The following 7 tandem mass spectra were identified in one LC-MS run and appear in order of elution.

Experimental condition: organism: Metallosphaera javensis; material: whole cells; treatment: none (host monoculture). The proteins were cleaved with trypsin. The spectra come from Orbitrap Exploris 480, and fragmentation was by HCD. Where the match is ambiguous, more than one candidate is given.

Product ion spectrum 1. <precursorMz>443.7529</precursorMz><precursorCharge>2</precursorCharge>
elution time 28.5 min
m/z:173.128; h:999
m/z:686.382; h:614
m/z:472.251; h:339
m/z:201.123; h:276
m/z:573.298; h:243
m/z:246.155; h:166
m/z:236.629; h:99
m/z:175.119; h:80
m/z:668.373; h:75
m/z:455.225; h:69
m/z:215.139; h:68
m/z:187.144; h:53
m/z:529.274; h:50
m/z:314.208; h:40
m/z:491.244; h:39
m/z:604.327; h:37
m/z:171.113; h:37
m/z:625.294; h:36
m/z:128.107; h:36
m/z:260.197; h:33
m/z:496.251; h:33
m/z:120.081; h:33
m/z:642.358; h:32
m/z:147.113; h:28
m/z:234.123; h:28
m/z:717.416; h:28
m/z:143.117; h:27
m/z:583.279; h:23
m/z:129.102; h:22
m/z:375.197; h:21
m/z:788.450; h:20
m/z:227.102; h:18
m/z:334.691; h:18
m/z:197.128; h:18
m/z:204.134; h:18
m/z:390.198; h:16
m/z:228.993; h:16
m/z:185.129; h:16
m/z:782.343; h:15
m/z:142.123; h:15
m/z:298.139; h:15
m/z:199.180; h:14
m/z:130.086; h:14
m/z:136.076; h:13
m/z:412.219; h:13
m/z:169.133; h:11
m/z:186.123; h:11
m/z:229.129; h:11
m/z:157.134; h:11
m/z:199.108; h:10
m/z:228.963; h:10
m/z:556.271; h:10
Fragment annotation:
175.119 y1 +R
246.155 y2 +A
375.197 y3 +E
472.251 y4 +P
236.629 y4++
573.298 y5 +T
686.382 y6 +L
201.123 b2 +SI
314.208 b3 +L
229.129 y2-NH3
455.225 y4-NH3
556.271 y5-NH3
668.373 y6-H2O
334.691 y6-H2O++
173.128 a2
171.113 internal-TP-CO
187.144 internal-LT-CO
197.128 internal-LT-H2O
199.108 internal-TP
215.139 internal-LT
227.102 internal-PE
298.139 internal-PEA
Suggested sequence: SILTPEAR
Estimated confidence: 99%
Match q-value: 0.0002

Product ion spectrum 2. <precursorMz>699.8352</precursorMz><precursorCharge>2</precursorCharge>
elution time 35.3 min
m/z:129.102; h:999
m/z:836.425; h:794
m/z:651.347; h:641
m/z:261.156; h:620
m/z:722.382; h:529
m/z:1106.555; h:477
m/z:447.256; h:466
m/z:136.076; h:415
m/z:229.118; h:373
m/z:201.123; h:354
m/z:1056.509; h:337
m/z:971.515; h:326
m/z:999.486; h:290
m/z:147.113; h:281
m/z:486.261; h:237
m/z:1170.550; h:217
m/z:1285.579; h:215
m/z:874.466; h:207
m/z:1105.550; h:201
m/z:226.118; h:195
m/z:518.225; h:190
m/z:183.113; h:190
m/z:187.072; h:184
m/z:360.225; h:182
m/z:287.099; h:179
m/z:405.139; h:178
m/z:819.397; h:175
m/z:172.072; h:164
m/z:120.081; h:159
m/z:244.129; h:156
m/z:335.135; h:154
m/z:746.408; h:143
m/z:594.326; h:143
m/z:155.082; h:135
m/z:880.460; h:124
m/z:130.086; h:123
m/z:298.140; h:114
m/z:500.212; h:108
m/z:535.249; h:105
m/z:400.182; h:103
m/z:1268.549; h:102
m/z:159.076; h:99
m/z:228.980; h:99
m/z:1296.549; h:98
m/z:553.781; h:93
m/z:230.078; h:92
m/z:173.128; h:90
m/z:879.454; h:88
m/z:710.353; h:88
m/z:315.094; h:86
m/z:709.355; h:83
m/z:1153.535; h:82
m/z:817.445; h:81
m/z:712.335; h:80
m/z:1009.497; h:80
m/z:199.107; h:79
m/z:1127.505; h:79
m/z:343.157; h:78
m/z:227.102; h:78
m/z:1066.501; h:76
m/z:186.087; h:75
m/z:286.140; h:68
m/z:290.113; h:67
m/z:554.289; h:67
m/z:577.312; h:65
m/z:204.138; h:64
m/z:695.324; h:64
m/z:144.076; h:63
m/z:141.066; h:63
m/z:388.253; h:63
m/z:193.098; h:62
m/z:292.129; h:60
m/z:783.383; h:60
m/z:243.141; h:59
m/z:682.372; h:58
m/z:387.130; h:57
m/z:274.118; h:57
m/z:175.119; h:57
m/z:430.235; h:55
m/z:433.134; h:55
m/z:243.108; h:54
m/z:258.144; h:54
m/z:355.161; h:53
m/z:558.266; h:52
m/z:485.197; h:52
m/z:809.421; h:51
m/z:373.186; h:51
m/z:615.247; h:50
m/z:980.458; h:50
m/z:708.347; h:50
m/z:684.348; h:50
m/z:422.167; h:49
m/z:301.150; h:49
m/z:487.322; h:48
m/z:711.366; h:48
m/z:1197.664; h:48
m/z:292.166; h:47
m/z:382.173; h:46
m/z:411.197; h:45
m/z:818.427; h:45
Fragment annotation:
147.113 y1 +K
261.156 y2 +N
360.225 y3 +V
447.256 y4 +S
594.326 y5 +F
651.347 y6 +G
722.382 y7 +A
836.425 y8 +N
999.486 y9 +Y
1056.509 y10 +G
1170.550 y11 +N
1285.579 y12 +D
229.118 b2 +LD
343.157 b3 +N
400.182 b4 +G
129.102 y1-H2O
130.086 y1-NH3
244.129 y2-NH3
819.397 y8-NH3
1153.535 y11-NH3
1268.549 y12-NH3
382.173 b4-H2O
201.123 a2
144.076 internal-NG-CO
172.072 internal-NG
186.087 internal-NA
230.078 internal-DN
243.108 internal-NAG
274.118 internal-GFS-H2O
287.099 internal-DNG
292.129 internal-GFS
301.150 internal-SVN
335.135 internal-NGY
120.081 immonium F
136.076 immonium Y
Suggested sequence: LDNGYNAGFSVNK
Estimated confidence: 99%
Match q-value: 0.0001
Apparently also in the isolation window: GEVFAAHANTEPGAGSDVAGIK, 3+, precursor 700.01. Ions: b2 187.072, b3 286.140, y4 388.253, y5 487.322, b7 712.335, y8 746.408, b8 783.383, y9 817.445, y10 874.466, y11 971.515, b11 1127.505

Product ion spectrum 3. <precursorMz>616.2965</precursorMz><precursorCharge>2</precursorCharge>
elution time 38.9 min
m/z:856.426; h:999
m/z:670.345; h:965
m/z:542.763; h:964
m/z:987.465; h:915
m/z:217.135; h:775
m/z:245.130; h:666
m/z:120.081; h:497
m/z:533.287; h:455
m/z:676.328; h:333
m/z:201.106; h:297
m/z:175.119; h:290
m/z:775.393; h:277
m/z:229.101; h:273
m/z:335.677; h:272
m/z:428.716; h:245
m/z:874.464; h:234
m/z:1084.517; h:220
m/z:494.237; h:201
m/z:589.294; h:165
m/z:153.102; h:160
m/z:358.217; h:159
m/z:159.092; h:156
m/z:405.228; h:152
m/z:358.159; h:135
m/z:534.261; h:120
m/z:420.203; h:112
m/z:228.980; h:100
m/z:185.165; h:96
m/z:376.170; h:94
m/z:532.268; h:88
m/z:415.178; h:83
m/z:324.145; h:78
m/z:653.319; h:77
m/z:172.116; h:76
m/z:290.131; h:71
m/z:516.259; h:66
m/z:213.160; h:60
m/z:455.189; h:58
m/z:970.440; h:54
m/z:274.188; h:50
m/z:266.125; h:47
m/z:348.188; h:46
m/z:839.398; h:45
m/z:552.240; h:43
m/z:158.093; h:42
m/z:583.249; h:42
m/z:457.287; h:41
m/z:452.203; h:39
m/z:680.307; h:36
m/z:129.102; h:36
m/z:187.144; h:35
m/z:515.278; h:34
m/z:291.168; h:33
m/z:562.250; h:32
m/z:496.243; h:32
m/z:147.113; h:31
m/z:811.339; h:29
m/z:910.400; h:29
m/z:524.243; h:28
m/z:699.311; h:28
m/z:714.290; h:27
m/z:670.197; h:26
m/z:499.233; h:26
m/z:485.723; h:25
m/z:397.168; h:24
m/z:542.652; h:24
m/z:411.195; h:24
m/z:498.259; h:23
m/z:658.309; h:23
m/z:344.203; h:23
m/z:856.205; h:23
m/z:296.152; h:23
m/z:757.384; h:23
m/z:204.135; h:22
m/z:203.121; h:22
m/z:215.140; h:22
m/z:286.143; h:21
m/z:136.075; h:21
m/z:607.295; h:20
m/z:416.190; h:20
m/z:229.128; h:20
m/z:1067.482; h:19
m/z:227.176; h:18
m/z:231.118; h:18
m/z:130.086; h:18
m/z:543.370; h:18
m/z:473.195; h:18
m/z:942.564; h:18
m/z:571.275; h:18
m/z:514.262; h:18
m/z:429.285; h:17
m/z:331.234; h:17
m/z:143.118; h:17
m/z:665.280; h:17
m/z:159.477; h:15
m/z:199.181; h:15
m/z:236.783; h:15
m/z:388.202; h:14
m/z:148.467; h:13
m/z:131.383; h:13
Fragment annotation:
175.119 y1 +R
274.188 y2 +V
405.228 y3 +M
533.287 y4 +Q
670.345 y5 +H
335.677 y5++
856.426 y6 +W
428.716 y6++
987.465 y7 +M
494.237 y7++
1084.517 y8 +P
542.763 y8++
245.130 b2 +FP
376.170 b3 +M
562.250 b4 +W
699.311 b5 +H
158.093 y1-NH3
388.202 y3-NH3
515.278 y4-H2O
516.259 y4-NH3
653.319 y5-NH3
839.398 y6-NH3
420.203 y6-NH3++
970.440 y7-NH3
485.723 y7-NH3++
358.159 b3-H2O
217.135 a2
607.295 precursor-H2O++
201.106 internal-PM-CO
203.121 internal-MV-CO
229.101 internal-PM
231.118 internal-MV
266.125 internal-HQ
296.152 internal-WH-CO
324.145 internal-WH
397.168 internal-HQM
415.178 internal-PMW
452.203 internal-WHQ
455.189 internal-MWH
552.240 internal-PMWH
583.249 internal-MWHQ
811.339 internal-PMWHQM
120.081 immonium F
159.092 immonium W
Suggested sequence: FPMWHQMVR
Estimated confidence: 99%
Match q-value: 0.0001

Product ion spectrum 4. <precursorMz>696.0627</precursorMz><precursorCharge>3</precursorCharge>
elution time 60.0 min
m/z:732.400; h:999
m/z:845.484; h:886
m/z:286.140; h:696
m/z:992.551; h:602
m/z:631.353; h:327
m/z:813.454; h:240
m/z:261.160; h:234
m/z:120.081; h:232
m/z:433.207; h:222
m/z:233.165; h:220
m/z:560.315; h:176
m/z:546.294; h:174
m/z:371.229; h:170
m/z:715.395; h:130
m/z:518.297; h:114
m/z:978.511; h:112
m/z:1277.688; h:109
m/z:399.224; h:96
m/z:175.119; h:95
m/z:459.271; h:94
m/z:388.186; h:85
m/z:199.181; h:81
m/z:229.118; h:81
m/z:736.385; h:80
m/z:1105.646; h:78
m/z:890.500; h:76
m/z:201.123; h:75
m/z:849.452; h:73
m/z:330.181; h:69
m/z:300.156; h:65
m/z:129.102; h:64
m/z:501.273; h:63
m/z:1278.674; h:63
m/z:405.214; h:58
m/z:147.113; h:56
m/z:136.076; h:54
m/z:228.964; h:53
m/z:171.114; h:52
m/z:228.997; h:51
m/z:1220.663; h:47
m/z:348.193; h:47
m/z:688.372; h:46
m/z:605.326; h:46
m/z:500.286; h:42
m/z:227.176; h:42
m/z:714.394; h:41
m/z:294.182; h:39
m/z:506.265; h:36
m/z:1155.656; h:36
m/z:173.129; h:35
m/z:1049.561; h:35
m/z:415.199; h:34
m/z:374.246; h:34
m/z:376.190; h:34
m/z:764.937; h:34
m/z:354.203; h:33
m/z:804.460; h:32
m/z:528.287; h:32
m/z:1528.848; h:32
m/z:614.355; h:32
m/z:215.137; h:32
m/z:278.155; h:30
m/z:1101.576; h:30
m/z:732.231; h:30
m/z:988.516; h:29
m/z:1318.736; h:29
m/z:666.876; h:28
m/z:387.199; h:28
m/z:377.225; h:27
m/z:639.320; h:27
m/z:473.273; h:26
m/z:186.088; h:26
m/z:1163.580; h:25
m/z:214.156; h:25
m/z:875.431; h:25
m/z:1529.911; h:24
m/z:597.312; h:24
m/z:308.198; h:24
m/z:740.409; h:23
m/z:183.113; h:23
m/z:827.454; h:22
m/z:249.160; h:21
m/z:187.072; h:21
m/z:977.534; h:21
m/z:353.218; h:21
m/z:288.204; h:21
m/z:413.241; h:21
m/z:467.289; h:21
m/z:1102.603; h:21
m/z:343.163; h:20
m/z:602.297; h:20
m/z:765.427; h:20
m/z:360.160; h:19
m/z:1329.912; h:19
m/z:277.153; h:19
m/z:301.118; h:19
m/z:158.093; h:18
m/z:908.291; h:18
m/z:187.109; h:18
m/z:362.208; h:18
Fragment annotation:
147.113 y1 +K
294.182 y2 +F
890.500 y8
1155.656 y10 +HK
1528.848 y13 +PIY
764.937 y13++
813.454 y14++ +P
261.160 b2 +IF
348.193 b3 +S
129.102 y1-H2O
277.153 y2-NH3
804.460 y14-H2O++
330.181 b3-H2O
233.165 a2
120.081 immonium F
136.076 immonium Y
Suggested sequence: IFSLPPIYHKPSELGLFK
Estimated confidence: 99%
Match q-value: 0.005
Apparently also in the isolation window: IGDLFITATGNIR, 2+, precursor 695.89. Ions: b2 171.114, y1 175.119, b3 286.140, y2 288.204, b4 399.224, y4 459.271, b5 546.294, y5 560.315, y6 631.353, y7 732.400, y8 845.484, y9 992.551, y10 1105.646, y11 1220.663, y12 1277.688

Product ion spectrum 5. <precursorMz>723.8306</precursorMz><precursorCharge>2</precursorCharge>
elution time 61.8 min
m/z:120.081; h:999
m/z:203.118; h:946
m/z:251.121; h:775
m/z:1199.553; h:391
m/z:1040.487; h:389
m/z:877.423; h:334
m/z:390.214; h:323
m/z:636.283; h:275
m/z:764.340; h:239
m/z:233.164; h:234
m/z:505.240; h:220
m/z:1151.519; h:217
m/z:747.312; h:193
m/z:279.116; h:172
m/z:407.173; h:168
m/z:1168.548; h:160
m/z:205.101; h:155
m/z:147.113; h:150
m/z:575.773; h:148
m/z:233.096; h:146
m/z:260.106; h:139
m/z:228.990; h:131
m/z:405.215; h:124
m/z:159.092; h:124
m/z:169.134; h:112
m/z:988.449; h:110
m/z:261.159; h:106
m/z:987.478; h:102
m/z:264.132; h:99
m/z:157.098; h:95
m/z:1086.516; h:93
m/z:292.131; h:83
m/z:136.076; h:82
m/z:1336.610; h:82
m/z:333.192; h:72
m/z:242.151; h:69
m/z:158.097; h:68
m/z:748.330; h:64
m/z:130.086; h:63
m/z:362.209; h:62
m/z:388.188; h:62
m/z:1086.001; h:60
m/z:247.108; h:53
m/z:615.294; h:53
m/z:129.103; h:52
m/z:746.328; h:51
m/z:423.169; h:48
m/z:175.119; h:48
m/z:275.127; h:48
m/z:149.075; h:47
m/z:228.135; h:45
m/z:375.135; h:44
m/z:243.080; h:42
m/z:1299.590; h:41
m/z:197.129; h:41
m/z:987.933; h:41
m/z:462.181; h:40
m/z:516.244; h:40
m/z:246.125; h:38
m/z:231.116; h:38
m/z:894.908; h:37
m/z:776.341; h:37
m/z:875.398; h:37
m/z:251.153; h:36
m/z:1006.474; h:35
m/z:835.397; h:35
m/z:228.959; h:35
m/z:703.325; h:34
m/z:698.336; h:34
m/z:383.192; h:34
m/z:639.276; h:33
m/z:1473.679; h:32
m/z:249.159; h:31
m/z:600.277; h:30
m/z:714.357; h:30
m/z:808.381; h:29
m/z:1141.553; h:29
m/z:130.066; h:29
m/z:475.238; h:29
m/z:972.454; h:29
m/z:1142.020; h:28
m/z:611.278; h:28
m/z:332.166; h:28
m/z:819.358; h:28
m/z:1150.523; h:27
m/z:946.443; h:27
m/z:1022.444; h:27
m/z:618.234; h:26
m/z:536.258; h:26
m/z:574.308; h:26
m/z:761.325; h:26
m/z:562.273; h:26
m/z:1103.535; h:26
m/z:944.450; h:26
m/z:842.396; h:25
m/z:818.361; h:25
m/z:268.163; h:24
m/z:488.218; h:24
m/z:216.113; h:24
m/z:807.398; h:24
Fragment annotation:
147.113 y1 +K
333.192 y2 +W
390.214 y3 +G
505.240 y4 +D
636.283 y5 +M
764.340 y6 +Q
877.423 y7 +L
1040.487 y8 +Y
1168.548 y9 +Q
1299.590 y10 +M
279.116 b2 +FM
407.173 b3 +Q
129.103 y1-H2O
130.086 y1-NH3
488.218 y4-NH3
746.328 y6-H2O
747.312 y6-NH3
1151.519 y9-NH3
575.773 y9-H2O++
251.121 a2
242.151 internal-LQ
260.106 internal-MQ
264.132 internal-QY-CO
292.131 internal-QY
375.135 internal-QMD
405.215 internal-QYL
423.169 internal-MQY
120.081 immonium F
136.076 immonium Y
159.092 immonium W
Suggested sequence: FMQYLQMDGWK
Estimated confidence: 99%
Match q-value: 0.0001

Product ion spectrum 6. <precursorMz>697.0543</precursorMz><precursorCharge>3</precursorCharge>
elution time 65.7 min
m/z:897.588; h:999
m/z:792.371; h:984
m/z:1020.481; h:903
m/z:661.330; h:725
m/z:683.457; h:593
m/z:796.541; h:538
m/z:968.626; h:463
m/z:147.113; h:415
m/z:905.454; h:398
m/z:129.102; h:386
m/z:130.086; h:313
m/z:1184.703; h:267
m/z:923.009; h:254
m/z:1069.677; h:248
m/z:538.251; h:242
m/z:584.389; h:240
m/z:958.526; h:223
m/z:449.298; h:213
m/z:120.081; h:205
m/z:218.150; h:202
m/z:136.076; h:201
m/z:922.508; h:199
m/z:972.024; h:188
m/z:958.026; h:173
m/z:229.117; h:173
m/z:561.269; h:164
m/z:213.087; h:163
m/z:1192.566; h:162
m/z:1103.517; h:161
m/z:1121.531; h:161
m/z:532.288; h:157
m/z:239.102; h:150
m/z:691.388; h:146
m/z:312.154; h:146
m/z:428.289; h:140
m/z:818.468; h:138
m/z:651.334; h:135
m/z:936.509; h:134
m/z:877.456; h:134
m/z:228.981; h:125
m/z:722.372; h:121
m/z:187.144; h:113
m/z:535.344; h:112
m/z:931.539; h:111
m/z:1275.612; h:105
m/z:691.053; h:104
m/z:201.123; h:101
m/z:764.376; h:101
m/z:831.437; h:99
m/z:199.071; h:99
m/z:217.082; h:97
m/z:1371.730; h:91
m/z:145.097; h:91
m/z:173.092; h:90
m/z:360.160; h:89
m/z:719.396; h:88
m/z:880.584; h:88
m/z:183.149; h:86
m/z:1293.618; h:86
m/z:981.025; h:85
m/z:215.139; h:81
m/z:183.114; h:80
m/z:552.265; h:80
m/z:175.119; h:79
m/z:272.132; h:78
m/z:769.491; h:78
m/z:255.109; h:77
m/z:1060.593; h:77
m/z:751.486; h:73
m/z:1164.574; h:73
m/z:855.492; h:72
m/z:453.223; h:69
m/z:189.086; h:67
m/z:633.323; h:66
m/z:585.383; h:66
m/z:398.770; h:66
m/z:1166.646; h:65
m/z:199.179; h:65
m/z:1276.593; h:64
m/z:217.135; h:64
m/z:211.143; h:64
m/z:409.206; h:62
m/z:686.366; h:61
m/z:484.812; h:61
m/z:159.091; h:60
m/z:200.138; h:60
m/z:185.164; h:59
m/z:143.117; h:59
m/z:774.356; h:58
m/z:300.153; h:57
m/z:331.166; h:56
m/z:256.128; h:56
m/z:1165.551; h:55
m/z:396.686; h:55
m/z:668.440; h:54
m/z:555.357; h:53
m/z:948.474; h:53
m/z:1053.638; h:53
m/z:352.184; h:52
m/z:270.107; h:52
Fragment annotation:
147.113 y1 +K
218.150 y2 +A
428.289 y4 +PI
584.389 y5 +R
683.457 y6 +V
796.541 y7 +L
398.770 y7++
897.588 y8 +T
449.298 y8++
968.626 y9 +A
484.812 y9++
1069.677 y10 +T
535.344 y10++
1184.703 y11 +D
272.132 b2 +DR
532.288 b4 +LF
661.330 b5 +E
331.166 b5++
792.371 b6 +M
396.686 b6++
905.454 b7 +L
1020.481 b8 +D
1121.531 b9 +T
561.269 b9++
1192.566 b10 +A
1293.618 b11 +T
831.437 b14++ +LVR
936.509 b16++ +PI
972.024 b17++ +A
129.102 y1-H2O
130.086 y1-NH3
200.138 y2-H2O
201.123 y2-NH3
255.109 b2-NH3
774.356 b6-H2O
1103.517 b9-H2O
552.265 b9-H2O++
1275.612 b11-H2O
1276.593 b11-NH3
764.376 a6
877.456 a7
1164.574 a10
691.053 precursor-H2O+++
145.097 internal-TA-CO
173.092 internal-TA
183.149 internal-PI-CO
187.144 internal-TL-CO
189.086 internal-DT-CO
199.071 internal-DT-H2O
211.143 internal-PI
215.139 internal-TL
217.082 internal-DT
229.117 internal-LD
360.160 internal-MLD
120.081 immonium F
691.388 precursor-H2O+++ iso1
Suggested sequence: DRLFEMLDTATLVRPIAK
Estimated confidence: 99%
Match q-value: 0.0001

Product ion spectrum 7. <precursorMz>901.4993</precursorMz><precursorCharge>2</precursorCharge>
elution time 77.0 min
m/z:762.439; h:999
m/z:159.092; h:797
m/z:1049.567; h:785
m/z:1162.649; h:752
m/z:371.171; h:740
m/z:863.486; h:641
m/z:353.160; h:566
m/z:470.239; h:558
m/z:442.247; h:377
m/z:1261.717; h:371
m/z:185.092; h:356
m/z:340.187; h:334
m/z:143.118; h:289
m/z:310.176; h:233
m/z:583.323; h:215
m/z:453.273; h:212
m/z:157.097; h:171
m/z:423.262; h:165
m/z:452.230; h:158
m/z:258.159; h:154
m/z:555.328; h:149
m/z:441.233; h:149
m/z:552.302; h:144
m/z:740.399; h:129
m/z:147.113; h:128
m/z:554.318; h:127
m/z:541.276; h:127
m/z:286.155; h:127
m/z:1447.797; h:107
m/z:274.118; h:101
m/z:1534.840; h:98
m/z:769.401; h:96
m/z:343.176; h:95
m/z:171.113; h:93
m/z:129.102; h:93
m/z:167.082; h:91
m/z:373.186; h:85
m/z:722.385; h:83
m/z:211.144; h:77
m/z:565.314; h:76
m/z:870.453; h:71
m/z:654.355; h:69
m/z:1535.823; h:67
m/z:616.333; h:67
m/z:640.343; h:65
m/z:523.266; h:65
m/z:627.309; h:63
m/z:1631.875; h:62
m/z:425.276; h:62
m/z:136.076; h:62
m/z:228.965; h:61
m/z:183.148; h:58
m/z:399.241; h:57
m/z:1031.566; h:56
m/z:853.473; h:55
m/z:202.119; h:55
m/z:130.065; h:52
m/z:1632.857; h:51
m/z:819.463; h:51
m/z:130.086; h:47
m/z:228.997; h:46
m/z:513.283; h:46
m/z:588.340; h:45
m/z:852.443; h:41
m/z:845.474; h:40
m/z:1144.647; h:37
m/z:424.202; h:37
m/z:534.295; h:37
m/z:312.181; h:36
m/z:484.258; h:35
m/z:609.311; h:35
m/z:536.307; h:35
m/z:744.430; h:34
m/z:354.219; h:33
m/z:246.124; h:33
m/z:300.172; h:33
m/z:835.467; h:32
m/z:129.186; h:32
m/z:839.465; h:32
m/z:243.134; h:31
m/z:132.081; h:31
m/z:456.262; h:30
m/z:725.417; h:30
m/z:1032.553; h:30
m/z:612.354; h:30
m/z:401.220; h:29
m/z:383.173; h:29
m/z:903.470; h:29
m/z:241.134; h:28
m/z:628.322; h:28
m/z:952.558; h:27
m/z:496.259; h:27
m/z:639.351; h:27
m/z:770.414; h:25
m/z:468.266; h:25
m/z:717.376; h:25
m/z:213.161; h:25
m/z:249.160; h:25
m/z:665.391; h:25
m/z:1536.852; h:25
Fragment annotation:
147.113 y1 +K
310.176 y2 +Y
423.262 y3 +I
552.302 y4 +E
665.391 y5 +L
762.439 y6 +P
863.486 y7 +T
1049.567 y8 +W
1162.649 y9 +L
1261.717 y10 +V
1447.797 y11 +W
1534.840 y12 +S
1631.875 y13 +P
171.113 b2 +AV
541.276 b5 +PSW
640.343 b6 +V
129.102 y1-H2O
130.086 y1-NH3
534.295 y4-H2O
744.430 y6-H2O
845.474 y7-H2O
1144.647 y9-H2O
523.266 b5-H2O
143.118 a2
513.283 a5
612.354 a6
157.097 internal-PS-CO
167.082 internal-PS-H2O
183.148 internal-PL-CO
185.092 internal-PS
211.144 internal-PL
213.161 internal-VL
243.134 internal-LE
246.124 internal-SW-CO
258.159 internal-WV-CO
274.118 internal-SW
286.155 internal-WV
300.172 internal-LW
340.187 internal-PLE
353.160 internal-PSW-H2O
371.171 internal-PSW
373.186 internal-SWV
399.241 internal-WVL
401.220 internal-LWT
441.233 internal-TPLE
453.273 internal-PLEI
470.239 internal-VPSW
583.323 internal-PSWVL
616.333 internal-PLEIY
769.401 internal-PSWVLW
136.076 immonium Y
159.092 immonium W
Suggested sequence: AVPSWVLWTPLEIYK
Estimated confidence: 99%
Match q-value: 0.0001